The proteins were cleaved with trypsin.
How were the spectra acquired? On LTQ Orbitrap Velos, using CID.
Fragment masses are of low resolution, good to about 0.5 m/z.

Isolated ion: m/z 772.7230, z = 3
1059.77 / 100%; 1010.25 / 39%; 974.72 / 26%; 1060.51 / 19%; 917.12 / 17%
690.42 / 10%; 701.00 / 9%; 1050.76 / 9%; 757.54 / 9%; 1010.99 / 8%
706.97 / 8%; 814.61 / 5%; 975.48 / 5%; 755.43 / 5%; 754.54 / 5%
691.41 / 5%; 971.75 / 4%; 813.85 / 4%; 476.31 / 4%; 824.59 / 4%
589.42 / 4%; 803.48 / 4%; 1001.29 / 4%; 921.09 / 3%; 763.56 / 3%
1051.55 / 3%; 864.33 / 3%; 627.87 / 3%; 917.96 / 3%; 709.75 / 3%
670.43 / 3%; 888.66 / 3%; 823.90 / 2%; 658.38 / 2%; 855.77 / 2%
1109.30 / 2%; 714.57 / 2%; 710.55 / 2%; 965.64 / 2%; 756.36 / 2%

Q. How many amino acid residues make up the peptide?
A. A total of 21 residues.

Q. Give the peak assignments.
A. 476.31 = y4 | 589.42 = y5 | 670.43 = b7 | 690.42 = y6 | 691.41 = y6 isotope | 701.00 = y12-H2O++ or y19-H2O+++ | 757.54 = b14++ | 803.48 = y7 | 823.90 = y14++ | 888.66 = y15++ | 917.12 = y16++ | 921.09 = b17++ | 971.75 = b18++ | 974.72 = y17++ | 1010.25 = y18++ | 1050.76 = y19-H2O++ | 1059.77 = y19++ | 1060.51 = y9 | 1109.30 = y20++

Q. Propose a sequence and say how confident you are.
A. VVVADGEVEDENKEITLTEAR, probability 99%

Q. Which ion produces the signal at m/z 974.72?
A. mz=974.72; ion=y17++; description=the last 17 residues (DGEVEDENKEITLTEAR), charge 2+

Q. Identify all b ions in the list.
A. b7, b14, b17 and b18.